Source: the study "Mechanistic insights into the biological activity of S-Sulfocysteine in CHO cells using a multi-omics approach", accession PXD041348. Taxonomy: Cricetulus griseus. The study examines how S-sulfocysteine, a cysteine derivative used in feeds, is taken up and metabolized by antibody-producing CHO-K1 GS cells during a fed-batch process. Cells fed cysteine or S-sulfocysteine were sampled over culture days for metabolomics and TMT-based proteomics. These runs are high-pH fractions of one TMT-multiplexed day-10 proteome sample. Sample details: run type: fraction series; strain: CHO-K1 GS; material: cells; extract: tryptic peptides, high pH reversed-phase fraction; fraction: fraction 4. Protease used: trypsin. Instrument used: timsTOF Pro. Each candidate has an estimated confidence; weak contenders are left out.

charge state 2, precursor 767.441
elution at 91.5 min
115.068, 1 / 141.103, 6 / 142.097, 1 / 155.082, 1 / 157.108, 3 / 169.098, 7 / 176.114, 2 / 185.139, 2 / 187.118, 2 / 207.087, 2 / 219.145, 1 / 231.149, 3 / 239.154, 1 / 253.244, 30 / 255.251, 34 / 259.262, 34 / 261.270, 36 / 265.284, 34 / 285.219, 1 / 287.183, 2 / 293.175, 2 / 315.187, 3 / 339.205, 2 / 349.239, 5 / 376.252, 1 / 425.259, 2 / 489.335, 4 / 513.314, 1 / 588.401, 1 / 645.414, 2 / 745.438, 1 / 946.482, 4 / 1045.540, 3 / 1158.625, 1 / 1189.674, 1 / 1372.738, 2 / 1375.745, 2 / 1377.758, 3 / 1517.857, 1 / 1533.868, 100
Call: (+304.21)-ALVGGTMSAPAVR
Confidence in the match: fairly confident, 90%
Molecular formula: C60[13C]7H117N17[15N]2O19S
Explained intensity: 36%
Neutral mass: 1532.867 Da
Identified fragments: 513.31: y5, 946.48: y10, 1045.54: y11 +V, 1158.63: y12 +L, 376.25: b1 +(+304.21)-A, 489.34: b2 +L, 588.40: b3 +V, 645.41: b4 +G, 1189.67: b10, 157.11: y1-H2O, 425.26: y4-NH3, 1533.87: precursor